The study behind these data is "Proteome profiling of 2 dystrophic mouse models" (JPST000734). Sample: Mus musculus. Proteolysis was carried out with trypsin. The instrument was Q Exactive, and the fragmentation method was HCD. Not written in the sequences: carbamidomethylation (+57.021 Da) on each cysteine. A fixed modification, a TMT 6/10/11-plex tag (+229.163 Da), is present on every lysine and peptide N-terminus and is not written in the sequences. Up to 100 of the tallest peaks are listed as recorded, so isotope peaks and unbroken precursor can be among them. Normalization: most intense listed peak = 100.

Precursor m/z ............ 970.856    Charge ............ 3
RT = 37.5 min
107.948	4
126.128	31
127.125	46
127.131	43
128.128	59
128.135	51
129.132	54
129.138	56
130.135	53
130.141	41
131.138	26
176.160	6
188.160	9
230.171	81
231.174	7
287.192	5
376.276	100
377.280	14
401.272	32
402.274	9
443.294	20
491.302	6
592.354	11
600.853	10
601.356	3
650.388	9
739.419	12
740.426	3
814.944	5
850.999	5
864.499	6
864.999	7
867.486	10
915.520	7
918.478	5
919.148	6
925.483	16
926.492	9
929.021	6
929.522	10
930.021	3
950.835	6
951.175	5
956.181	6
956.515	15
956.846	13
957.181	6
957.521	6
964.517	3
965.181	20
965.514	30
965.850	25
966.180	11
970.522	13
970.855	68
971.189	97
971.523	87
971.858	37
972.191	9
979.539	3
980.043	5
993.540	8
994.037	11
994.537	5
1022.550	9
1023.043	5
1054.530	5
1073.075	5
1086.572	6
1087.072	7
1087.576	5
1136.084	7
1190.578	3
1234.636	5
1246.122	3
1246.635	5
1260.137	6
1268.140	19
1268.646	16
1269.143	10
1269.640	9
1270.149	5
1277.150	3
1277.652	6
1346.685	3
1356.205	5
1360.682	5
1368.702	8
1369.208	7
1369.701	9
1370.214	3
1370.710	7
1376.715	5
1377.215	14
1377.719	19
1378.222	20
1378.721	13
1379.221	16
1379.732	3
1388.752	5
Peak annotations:
mz,ion
376.276,y1
491.302,y2
592.354,y3
739.419,y4
925.483,y6
1054.530,y7
1022.550,y13(2+)
1234.636,y17(2+)
287.192,b1
443.294,b2
867.486,b6
864.499,b11(2+)
929.021,b12(2+)
993.540,b13(2+)
1086.572,b15(2+)
1268.140,b18(2+)
965.181,precursor-NH3(3+)
970.855,precursor(3+)
230.171,cleaved tag
126.128,reporter ion
127.125,reporter ion
127.131,reporter ion
128.128,reporter ion
128.135,reporter ion
129.132,reporter ion
129.138,reporter ion
130.135,reporter ion
130.141,reporter ion
131.138,reporter ion
231.174,cleaved tag isotope
377.280,y1 isotope
740.426,y4 isotope
864.999,b11(2+) isotope
926.492,y6 isotope
929.522,b12(2+) isotope
930.021,b12(2+) 2nd isotope
965.514,precursor-NH3(3+) isotope
965.850,precursor-NH3(3+) 2nd isotope
966.180,precursor-NH3(3+) 3rd isotope
971.189,precursor(3+) isotope
971.523,precursor(3+) 2nd isotope
971.858,precursor(3+) 3rd isotope
994.037,b13(2+) isotope
994.537,b13(2+) 2nd isotope
1023.043,y13(2+) isotope
1087.072,b15(2+) isotope
1087.576,b15(2+) 2nd isotope
1268.646,b18(2+) isotope
1269.143,b18(2+) 2nd isotope
1269.640,b18(2+) 3rd isotope
Proposed peptide: GRPTPEITW[Oxidation]SKEEGEFTDK
How sure: 60%